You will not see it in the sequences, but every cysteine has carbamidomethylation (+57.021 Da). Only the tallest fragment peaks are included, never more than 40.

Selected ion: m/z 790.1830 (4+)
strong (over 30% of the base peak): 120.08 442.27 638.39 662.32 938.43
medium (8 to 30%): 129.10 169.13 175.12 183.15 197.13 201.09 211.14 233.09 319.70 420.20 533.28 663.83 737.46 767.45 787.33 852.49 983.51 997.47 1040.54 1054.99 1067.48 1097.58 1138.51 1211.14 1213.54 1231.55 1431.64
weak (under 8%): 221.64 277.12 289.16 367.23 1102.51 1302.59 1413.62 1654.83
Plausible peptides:
- SKPIPIMPASPQK[+226.0776]GHAVNLLDVPVPVAR (confidence 25%)
Annotated peaks: 175.12 (y1), 442.27 (y4), 221.64 (y4^2+), 638.39 (y6), 319.70 (y6^2+), 737.46 (y7), 852.49 (y8), 767.45 (b7), 983.51 (b17^2+), 1040.54 (b18^2+), 1211.14 (b21^2+), 367.23 (int VPVA)

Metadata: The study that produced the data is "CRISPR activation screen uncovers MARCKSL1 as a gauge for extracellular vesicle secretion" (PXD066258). The sample under study is from Homo sapiens. Proteins were proteolysed with trypsin. Fragmentation mode: HCD.